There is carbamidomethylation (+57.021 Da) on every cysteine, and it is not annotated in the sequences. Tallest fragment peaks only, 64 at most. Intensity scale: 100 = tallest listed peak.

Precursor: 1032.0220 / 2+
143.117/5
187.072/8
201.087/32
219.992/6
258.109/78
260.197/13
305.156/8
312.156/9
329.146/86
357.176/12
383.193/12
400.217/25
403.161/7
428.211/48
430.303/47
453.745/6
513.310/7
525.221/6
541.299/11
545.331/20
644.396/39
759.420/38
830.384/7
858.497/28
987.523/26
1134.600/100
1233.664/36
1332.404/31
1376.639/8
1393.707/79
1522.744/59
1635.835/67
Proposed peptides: {"AGEAVLECVFEVDVN(deam)GILK": "firm"}
PTMs: deamidation on N15 | Formula: C91H147N21O31S | Theoretical neutral mass: 2062.0293 Da | Precursor mass error: +0.1 ppm | Explained intensity: 90% | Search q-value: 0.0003 | Order not fixed by the main ion series: A1-E3, G16-I17, L18-K19
Peak annotations:
187.072: internal-GE
201.087: internal-EA
258.109: b3
260.197: y2
329.146: b4
357.176: internal-GEAV
400.217: a5
403.161: internal-LEC
428.211: b5
430.303: y4
541.299: b6
545.331: y5
644.396: y6
759.420: y7
830.384: b8
858.497: y8
987.523: y9
1134.600: y10
1233.664: y11
1393.707: y12
1522.744: y13
1635.835: y14

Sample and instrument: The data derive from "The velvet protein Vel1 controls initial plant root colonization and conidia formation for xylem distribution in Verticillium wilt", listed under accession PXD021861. The sample was prepared from Verticillium dahliae JR2. The sample: strain: JR2; material: mycelium; medium: potato dextrose medium; time: 72 h growth; extract: GFP-Trap affinity pull-down. Cleavage enzyme: trypsin. Instrument = Q Exactive HF. Charge deconvolution was applied to those fragments whose charge was readable.